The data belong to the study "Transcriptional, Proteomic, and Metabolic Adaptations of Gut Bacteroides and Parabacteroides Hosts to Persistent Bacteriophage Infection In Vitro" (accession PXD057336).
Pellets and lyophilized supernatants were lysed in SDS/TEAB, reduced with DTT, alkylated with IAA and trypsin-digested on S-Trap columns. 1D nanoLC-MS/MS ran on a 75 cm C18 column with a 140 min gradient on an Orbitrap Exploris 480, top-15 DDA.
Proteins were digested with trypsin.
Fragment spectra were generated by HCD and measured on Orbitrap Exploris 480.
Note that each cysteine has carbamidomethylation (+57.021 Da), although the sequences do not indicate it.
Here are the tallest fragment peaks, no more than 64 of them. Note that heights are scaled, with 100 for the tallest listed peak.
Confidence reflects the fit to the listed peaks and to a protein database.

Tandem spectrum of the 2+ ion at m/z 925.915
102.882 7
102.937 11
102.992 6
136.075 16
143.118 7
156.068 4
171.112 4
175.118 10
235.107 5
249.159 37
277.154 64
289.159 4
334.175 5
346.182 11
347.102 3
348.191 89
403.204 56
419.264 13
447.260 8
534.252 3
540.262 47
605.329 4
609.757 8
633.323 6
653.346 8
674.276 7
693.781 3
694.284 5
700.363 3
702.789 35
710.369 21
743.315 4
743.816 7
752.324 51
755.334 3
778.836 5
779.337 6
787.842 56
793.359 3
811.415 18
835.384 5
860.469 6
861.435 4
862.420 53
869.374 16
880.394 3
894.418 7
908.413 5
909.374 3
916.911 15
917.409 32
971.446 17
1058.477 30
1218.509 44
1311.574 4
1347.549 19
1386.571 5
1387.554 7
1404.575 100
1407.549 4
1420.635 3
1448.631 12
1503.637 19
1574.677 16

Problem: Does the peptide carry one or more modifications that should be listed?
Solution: No, none to report.

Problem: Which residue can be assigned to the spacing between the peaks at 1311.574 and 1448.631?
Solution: Delta = 137.057; match: histidine (H) (residue mass 137.059).

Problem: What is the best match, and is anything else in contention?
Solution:
- LYAVGECSCTGLHGGNR (high, 99%)

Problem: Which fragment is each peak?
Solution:
* 1404.575 = y13
* 348.191 = b3
* 277.154 = b2
* 787.842 = y15(2+)
* 403.204 = y4
* 752.324 = y14(2+)
* 540.262 = y5
* 1218.509 = y11
* 249.159 = a2
* 702.789 = y13(2+)
* 917.409 = precursor-NH3(2+)
* 1058.477 = y10
* 710.369 = y7
* 1347.549 = y12
* 1503.637 = y14
* 811.415 = y8
* 971.446 = y9
* 1574.677 = y15
* 136.075 = Imm-Y
* 869.374 = y16(2+)
* 916.911 = precursor-H2O(2+)
* 419.264 = a4
* 1448.631 = b13
* 346.182 = y3
* 175.118 = y1
* 609.757 = y11(2+)
* 447.260 = b4
* 653.346 = y6
* 143.118 = int. AV-CO
* 1387.554 = y13-NH3
* 674.276 = y12(2+)
* 743.816 = y14-NH3(2+)
* 633.323 = b6
* 779.337 = y15-H2O(2+) 13C
* 235.107 = int. YA
* 694.284 = y13-H2O(2+) 13C
* 1386.571 = y13-H2O
* 334.175 = int. YAV
* 778.836 = y15-H2O(2+)
* 743.315 = y14-H2O(2+)
* 1311.574 = b12
* 605.329 = a6
* 289.159 = y2
* 171.112 = int. AV
* 793.359 = b7
* 693.781 = y13-H2O(2+)
* 1420.635 = a13
* 347.102 = int. GEC

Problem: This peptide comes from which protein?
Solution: L-aspartate oxidase (BT_3184, Q8A2X1, Bacteroides thetaiotaomicron), residues 369 to 385; it is shared, with other genes numbering 7.

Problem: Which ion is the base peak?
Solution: m/z 1404.575 corresponds to y13, i.e. the last 13 residues (GECSCTGLHGGNR), charge 1+.